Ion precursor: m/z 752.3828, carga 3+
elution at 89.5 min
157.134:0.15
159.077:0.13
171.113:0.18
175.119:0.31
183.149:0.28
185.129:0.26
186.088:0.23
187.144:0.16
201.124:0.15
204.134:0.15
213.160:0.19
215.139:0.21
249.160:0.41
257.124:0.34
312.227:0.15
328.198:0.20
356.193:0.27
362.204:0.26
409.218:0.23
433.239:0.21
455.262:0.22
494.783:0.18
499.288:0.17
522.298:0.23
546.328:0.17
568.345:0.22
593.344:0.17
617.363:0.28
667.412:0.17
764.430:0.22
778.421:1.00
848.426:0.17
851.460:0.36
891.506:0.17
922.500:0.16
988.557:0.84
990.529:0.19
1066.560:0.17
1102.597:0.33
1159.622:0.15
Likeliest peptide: LTANVLEDTMTGSASFALAGTGK
Reliability: 0.99
Modified residues: none | Share of listed intensity explained: 25% | Bonds covered: 11 of 22 | Taxon: Myxococcus xanthus
Ion assignments: y2 (204.13) | y4 (362.20) | y5 (433.24) | y6 (546.33) | y7 (617.36) | y8 (764.43) | y9 (851.46) | y10 (922.50) | y12 (1066.56) | b2 (215.14) | b5 (499.29) | a2 (187.14)
Further peaks fit a co-eluting peptide: GAGAVVLVVDSQGNPIGQALYAR [z=3] - y1 (175.12) | b3 (186.09) | b4 (257.12) | b5 (356.19) | y3 (409.22) | b6 (455.26) | b7 (568.35) | y5 (593.34) | b8 (667.41) | y7 (778.42) | y8 (891.51) | y9 (988.56) | y10 (1102.60) | y11 (1159.62)

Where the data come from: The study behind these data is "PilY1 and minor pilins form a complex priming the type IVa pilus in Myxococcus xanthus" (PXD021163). Biological source: Myxococcus xanthus DK 1622. Sample details: strain: DK1622 derivative. The protease here was trypsin. For these measurements the instrument was Q Exactive.